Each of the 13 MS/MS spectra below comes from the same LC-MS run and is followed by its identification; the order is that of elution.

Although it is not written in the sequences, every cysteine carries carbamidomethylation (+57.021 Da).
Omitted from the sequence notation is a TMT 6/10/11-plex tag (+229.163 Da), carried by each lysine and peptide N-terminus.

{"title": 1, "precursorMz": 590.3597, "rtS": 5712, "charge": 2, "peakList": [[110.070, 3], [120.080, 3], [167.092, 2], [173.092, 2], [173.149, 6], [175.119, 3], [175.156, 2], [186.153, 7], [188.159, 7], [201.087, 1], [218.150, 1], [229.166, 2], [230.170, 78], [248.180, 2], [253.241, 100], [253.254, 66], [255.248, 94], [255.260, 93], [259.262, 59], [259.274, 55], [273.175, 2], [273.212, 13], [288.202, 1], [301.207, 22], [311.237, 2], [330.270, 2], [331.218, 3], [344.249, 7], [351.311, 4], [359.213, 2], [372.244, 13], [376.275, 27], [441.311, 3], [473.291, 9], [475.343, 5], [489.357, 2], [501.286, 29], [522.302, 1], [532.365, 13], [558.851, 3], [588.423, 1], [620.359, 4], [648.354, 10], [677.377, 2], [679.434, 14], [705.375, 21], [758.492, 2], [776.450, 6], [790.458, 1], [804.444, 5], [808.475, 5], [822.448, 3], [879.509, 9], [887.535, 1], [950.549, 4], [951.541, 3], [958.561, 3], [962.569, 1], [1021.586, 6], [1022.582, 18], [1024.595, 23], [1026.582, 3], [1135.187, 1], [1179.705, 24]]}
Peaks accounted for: [(120.080, "imm. F"), (230.170, "tag ion"), (273.212, "a1"), (301.207, "b1"), (344.249, "a2"), (372.244, "b2"), (376.275, "y1"), (473.291, "a3"), (475.343, "y2"), (501.286, "b3"), (532.365, "y3"), (620.359, "a4"), (648.354, "b4"), (677.377, "a5"), (679.434, "y4"), (705.375, "b5"), (776.450, "a6"), (790.458, "y5-H2O"), (804.444, "b6"), (808.475, "y5"), (879.509, "y6"), (1179.705, "prec")]
What it could be:
  AAEFGVK, 0.99

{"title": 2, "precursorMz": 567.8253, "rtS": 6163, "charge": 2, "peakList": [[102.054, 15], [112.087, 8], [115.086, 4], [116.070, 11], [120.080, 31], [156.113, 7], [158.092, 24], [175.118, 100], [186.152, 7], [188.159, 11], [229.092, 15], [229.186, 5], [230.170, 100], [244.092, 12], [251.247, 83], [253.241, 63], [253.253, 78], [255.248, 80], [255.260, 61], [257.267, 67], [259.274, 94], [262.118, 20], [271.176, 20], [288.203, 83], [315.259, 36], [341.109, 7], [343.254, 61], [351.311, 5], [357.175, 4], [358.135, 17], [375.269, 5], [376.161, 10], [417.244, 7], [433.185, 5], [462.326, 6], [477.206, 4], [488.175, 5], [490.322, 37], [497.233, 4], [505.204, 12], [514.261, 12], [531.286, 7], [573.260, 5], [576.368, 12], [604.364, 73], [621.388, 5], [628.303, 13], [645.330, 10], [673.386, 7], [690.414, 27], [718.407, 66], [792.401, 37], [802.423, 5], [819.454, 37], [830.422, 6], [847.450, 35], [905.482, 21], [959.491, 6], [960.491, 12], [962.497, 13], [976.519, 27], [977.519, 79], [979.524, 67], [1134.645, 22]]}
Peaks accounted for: [(102.054, "imm. E"), (112.087, "imm. R-NH3"), (120.080, "imm. F"), (158.092, "y1-NH3"), (175.118, "y1"), (230.170, "tag ion"), (271.176, "y2-NH3"), (288.203, "y2"), (315.259, "a1"), (343.254, "b1"), (357.175, "NEI internal"), (358.135, "NNE internal"), (376.161, "FNN internal"), (417.244, "y3"), (462.326, "a2"), (490.322, "b2"), (505.204, "FNNE internal"), (514.261, "y4-NH3"), (531.286, "y4"), (576.368, "a3"), (604.364, "b3"), (628.303, "y5-NH3"), (645.330, "y5"), (690.414, "a4"), (718.407, "b4"), (792.401, "y6"), (819.454, "a5"), (830.422, "b5-NH3"), (847.450, "b5"), (1134.645, "prec")]
What it could be:
  LFNNEIR, 0.99

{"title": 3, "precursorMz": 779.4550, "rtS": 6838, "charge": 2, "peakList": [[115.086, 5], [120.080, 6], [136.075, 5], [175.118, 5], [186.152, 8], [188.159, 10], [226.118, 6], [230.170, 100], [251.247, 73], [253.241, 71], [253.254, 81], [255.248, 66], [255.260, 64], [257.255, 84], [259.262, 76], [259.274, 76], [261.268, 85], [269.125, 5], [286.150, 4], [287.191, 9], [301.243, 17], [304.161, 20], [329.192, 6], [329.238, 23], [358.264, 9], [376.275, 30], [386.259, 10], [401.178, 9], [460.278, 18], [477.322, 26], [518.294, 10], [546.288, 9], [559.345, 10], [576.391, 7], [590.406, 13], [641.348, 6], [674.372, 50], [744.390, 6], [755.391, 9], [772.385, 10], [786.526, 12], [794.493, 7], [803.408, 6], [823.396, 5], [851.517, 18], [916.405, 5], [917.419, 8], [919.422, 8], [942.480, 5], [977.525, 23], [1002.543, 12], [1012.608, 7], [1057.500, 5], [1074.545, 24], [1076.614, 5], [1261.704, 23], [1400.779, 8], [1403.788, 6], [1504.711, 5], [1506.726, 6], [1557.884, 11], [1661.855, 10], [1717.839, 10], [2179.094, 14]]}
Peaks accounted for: [(230.170, "tag ion"), (287.191, "b1"), (358.264, "a2"), (376.275, "y1"), (386.259, "b2"), (518.294, "a3"), (546.288, "b3"), (576.391, "y3"), (744.390, "a5"), (772.385, "b5"), (786.526, "y5")]
What it could be:
  GVCPEPISLK, 0.90

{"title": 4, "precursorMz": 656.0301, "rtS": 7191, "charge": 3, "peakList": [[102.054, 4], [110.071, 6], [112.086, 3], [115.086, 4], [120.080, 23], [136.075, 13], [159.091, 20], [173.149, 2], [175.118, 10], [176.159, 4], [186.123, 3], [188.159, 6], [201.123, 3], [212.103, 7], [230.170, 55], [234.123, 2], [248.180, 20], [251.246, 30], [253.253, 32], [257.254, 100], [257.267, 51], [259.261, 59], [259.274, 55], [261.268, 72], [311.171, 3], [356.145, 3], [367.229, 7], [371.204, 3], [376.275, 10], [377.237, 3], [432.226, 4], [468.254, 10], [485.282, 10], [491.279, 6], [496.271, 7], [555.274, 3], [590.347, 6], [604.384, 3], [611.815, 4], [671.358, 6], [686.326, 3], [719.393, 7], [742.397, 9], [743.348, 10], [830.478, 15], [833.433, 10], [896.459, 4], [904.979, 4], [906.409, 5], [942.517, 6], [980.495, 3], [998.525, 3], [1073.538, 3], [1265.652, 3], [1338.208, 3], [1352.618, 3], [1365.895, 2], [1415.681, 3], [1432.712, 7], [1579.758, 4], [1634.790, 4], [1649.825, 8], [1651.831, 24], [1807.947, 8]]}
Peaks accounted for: [(102.054, "imm. E"), (112.086, "imm. R-NH3"), (120.080, "imm. F"), (230.170, "tag ion"), (376.275, "y1"), (377.237, "b1"), (485.282, "y6-NH3^2+"), (491.279, "b2"), (590.347, "b3"), (604.384, "y3"), (719.393, "b4"), (830.478, "y5"), (833.433, "b5"), (980.495, "b6")]
What it could be:
  FNVENFRPEEVK, 0.90

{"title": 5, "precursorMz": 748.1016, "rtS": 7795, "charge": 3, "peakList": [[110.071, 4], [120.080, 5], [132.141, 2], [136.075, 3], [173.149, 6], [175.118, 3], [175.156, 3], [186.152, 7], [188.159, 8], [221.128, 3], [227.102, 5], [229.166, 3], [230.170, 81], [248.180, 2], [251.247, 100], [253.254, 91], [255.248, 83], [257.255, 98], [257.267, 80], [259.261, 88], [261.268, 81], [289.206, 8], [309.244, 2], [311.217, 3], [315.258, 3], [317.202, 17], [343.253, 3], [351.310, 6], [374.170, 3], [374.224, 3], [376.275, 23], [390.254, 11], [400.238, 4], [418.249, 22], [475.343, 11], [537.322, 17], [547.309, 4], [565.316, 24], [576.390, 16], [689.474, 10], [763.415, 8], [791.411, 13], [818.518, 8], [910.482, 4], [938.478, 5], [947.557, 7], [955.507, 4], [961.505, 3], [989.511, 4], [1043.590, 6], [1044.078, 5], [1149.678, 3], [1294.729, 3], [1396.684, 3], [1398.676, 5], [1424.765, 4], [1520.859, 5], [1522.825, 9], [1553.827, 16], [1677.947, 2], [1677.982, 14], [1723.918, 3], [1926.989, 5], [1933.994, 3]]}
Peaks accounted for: [(120.080, "imm. F"), (230.170, "tag ion"), (289.206, "a1"), (317.202, "b1"), (374.170, "FPE internal"), (376.275, "y1"), (390.254, "a2"), (400.238, "b2-H2O"), (418.249, "b2"), (475.343, "y2"), (537.322, "a3"), (547.309, "b3-H2O"), (565.316, "b3"), (576.390, "y3"), (689.474, "y4"), (763.415, "a5"), (791.411, "b5"), (818.518, "y5"), (910.482, "a6"), (938.478, "b6"), (947.557, "y6"), (989.511, "PEFKEE internal"), (1553.827, "b9"), (1677.982, "y10")]
What it could be:
  STFPEFKEEITVK, 0.99

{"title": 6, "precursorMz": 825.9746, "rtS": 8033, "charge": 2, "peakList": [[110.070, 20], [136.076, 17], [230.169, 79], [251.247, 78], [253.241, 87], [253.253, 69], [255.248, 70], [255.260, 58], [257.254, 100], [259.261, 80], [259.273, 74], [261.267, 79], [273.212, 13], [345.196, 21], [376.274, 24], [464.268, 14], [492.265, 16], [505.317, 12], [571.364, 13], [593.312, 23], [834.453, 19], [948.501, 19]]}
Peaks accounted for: [(230.169, "tag ion"), (345.196, "b1"), (376.274, "y1"), (464.268, "a2"), (492.265, "b2"), (505.317, "y2"), (593.312, "b3"), (834.453, "b5"), (948.501, "b6")]
What it could be:
  DFTLQNVVEK, 0.90

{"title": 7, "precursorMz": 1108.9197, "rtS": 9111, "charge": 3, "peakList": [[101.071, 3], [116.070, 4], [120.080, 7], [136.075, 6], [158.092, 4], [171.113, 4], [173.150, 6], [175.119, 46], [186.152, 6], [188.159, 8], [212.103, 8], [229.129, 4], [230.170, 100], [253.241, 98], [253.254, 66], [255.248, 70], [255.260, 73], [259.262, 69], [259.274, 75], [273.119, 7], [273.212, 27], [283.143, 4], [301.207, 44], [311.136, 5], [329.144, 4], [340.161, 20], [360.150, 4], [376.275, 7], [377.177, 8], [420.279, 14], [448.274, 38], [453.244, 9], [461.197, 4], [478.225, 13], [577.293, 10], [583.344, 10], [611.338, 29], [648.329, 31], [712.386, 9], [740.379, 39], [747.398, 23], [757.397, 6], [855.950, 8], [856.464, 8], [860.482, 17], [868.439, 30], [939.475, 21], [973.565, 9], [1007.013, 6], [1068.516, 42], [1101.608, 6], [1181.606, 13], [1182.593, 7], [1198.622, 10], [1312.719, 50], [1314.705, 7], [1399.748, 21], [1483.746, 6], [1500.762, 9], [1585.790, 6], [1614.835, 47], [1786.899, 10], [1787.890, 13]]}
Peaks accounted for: [(101.071, "imm. Q"), (120.080, "imm. F"), (136.075, "imm. Y"), (158.092, "y1-NH3"), (171.113, "VA internal"), (175.119, "y1"), (212.103, "PN internal"), (230.170, "tag ion"), (273.119, "y2-NH3"), (273.212, "a1"), (283.143, "FY-CO internal"), (301.207, "b1"), (311.136, "FY internal"), (329.144, "EQA internal"), (340.161, "PNQ internal"), (360.150, "y3-NH3"), (377.177, "y3"), (420.279, "a2"), (448.274, "b2"), (453.244, "PNQL internal"), (461.197, "y4-NH3"), (478.225, "y4"), (577.293, "y5"), (583.344, "a3"), (611.338, "b3"), (648.329, "y6"), (712.386, "a4"), (740.379, "b4"), (747.398, "y7"), (855.950, "b11^2+"), (860.482, "y8"), (868.439, "b5"), (939.475, "b6"), (973.565, "y9"), (1007.013, "b14^2+"), (1068.516, "b7"), (1181.606, "b8"), (1312.719, "y12"), (1399.748, "y13"), (1614.835, "y15"), (1786.899, "y17"), (1787.890, "y17 isotope")]
What it could be:
  AFYEQAEIKGDNTSPNQLLVAVTSDR, 0.99

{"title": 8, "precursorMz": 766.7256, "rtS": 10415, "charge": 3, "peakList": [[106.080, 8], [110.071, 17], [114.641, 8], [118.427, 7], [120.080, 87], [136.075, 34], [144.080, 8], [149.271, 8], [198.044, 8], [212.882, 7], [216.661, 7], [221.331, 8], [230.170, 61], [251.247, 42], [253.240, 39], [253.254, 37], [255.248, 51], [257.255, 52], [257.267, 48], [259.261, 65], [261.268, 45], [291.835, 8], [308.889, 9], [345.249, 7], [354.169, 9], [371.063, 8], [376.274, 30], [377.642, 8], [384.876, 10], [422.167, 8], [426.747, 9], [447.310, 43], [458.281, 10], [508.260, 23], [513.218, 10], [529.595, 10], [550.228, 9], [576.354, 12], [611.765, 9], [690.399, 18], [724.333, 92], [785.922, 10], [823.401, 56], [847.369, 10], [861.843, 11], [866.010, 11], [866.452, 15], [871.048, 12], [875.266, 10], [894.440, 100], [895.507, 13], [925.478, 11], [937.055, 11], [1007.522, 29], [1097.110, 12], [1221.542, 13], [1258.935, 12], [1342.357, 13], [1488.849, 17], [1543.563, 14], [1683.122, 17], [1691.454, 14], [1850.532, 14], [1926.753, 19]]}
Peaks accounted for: [(120.080, "imm. F"), (136.075, "imm. Y"), (230.170, "tag ion"), (376.274, "y1"), (422.167, "GSYN internal"), (447.310, "y2"), (508.260, "b2"), (576.354, "y3"), (690.399, "y4"), (724.333, "b4"), (823.401, "b5"), (894.440, "b6"), (1007.522, "b7")]
What it could be:
  YDTDVALFFGSYNEAK, 0.99

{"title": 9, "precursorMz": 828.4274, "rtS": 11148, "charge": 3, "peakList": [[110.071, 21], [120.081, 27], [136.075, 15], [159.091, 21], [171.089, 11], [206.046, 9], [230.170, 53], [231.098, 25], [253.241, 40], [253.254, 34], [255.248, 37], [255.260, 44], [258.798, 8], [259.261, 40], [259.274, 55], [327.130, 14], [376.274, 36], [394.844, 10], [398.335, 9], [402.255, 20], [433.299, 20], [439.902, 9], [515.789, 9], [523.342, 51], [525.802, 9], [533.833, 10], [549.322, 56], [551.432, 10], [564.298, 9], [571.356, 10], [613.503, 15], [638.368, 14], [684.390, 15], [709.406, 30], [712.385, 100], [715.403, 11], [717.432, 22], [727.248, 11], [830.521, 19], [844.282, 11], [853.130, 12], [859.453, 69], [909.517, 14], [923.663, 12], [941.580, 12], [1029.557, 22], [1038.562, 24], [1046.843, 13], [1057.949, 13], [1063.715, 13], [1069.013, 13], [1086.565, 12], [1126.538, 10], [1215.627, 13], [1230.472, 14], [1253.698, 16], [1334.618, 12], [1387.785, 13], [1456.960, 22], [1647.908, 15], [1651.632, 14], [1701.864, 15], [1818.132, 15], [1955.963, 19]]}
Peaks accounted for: [(120.081, "imm. F"), (136.075, "imm. Y"), (230.170, "tag ion"), (376.274, "y1"), (402.255, "b2"), (523.342, "y2"), (549.322, "b3"), (638.368, "y3"), (684.390, "a4"), (709.406, "y4"), (712.385, "b4"), (859.453, "b5"), (909.517, "y6"), (1029.557, "b7"), (1038.562, "y7"), (1215.627, "b9")]
What it could be:
  ATFYFLGGETEESLADFK, 0.99

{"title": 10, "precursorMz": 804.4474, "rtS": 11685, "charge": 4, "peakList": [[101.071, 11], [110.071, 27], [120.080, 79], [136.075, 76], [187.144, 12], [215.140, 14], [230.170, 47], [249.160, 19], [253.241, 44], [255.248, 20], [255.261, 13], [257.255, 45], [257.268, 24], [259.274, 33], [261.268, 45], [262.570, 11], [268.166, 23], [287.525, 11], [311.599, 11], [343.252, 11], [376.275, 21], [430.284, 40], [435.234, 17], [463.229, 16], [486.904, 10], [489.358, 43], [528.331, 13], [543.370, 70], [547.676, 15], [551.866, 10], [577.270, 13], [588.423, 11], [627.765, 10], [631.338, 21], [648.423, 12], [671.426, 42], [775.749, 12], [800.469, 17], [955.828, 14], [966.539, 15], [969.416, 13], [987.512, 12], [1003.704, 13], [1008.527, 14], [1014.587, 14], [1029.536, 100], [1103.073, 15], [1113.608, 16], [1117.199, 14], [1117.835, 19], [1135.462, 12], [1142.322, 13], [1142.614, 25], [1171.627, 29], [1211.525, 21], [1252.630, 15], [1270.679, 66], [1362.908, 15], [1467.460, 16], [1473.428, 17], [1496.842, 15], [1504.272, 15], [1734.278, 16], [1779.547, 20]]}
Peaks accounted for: [(101.071, "imm. Q"), (136.075, "imm. Y"), (230.170, "tag ion"), (376.275, "y1"), (430.284, "b2"), (543.370, "b3"), (671.426, "b4"), (800.469, "b5"), (1029.536, "b7"), (1142.614, "b8"), (1171.627, "y9"), (1270.679, "b9"), (1496.842, "y12")]
What it could be:
  SLLQENDLQYIATLIVEDGGSPPRK, 0.90

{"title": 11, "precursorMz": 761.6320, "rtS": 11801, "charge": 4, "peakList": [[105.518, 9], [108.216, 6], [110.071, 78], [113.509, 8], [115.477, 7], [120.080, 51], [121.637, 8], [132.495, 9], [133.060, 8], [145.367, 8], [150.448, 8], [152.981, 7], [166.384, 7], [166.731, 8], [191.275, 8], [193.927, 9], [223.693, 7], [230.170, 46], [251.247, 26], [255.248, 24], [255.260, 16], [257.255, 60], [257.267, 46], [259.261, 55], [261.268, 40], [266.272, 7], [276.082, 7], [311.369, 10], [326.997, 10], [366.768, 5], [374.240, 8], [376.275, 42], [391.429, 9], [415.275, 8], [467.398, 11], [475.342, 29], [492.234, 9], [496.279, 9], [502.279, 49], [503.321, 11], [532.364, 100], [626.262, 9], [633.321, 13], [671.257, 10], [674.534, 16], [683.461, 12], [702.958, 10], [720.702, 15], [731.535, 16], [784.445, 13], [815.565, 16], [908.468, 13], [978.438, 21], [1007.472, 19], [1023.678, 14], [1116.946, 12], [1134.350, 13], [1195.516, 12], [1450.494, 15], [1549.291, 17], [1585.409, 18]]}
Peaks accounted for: [(110.071, "imm. H"), (120.080, "imm. F"), (230.170, "tag ion"), (376.275, "y1"), (475.342, "y2"), (502.279, "b3"), (532.364, "y3"), (633.321, "b4"), (784.445, "y5"), (978.438, "b7"), (1007.472, "b15^2+")]
What it could be:
  SGQMTEDEVFREFLDVFDHGVK, 0.90

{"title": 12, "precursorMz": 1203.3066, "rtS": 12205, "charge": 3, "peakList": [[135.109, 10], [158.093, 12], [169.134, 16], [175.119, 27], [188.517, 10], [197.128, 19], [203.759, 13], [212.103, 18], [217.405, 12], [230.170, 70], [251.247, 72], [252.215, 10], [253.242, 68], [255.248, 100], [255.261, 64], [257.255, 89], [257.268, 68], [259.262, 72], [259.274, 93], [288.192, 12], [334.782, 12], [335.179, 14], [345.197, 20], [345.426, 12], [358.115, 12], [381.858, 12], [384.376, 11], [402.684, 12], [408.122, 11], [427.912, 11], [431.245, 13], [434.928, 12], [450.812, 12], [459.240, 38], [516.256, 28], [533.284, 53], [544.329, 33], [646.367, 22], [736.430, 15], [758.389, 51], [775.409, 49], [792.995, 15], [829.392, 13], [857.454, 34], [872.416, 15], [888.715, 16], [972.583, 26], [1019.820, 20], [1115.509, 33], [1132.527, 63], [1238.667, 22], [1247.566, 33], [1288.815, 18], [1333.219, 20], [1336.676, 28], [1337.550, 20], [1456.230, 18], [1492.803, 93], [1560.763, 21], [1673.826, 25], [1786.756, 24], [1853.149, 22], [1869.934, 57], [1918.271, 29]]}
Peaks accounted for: [(158.093, "y1-NH3"), (175.119, "y1"), (230.170, "tag ion"), (345.197, "b1"), (431.245, "a2"), (459.240, "b2"), (516.256, "y4-NH3"), (533.284, "y4"), (544.329, "a3"), (646.367, "y5"), (758.389, "b5"), (775.409, "y6"), (857.454, "b6"), (872.416, "y7-H2O"), (1115.509, "y9-NH3"), (1132.527, "y9"), (1247.566, "y10"), (1492.803, "b9"), (1560.763, "y13")]
What it could be:
  DNIGEVYKDVFPVITVLDQNDEIPNFR, 0.99

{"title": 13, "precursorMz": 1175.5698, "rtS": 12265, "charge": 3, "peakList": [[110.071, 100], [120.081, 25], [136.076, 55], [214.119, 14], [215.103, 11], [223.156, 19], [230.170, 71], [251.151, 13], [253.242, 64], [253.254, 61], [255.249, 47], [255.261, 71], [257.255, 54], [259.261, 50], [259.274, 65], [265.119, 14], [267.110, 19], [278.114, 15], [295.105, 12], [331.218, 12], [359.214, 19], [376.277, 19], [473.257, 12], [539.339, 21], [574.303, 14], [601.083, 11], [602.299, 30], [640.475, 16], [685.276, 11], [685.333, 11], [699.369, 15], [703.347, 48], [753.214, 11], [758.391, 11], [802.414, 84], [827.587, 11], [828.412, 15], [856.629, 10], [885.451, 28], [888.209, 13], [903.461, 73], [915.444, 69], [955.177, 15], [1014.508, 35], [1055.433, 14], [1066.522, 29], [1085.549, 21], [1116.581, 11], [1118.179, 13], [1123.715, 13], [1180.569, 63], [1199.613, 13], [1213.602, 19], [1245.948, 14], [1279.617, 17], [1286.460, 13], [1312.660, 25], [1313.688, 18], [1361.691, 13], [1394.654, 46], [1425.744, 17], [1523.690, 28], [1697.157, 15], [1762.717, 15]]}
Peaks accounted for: [(110.071, "imm. H"), (120.081, "imm. F"), (136.076, "imm. Y"), (214.119, "NV internal"), (215.103, "VD internal"), (223.156, "HL-CO internal"), (230.170, "tag ion"), (251.151, "HL internal"), (265.119, "TY internal"), (267.110, "EH internal"), (278.114, "YN internal"), (331.218, "a1"), (359.214, "b1"), (376.277, "y1"), (473.257, "b2"), (539.339, "y2"), (574.303, "a3"), (602.299, "b3"), (685.333, "b4-H2O"), (699.369, "y3"), (703.347, "b4"), (802.414, "b5"), (828.412, "y4"), (885.451, "b6-H2O"), (903.461, "b6"), (915.444, "y5"), (1014.508, "y6"), (1066.522, "b7"), (1085.549, "y7"), (1180.569, "b8"), (1213.602, "y8"), (1279.617, "b9"), (1312.660, "y9"), (1394.654, "b10"), (1425.744, "y10"), (1523.690, "b11")]
What it could be:
  ENETVTYNVDEFYEHLVQAVSECYK, 0.99

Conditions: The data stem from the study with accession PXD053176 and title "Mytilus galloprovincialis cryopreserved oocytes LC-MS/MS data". Species of origin: Mytilus galloprovincialis. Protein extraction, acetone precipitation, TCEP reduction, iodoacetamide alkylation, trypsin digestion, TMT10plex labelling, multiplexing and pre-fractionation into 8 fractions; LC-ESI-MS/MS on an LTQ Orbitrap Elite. The protein sample was treated with trypsin for digestion. The mass spectrometer was LTQ Orbitrap Elite.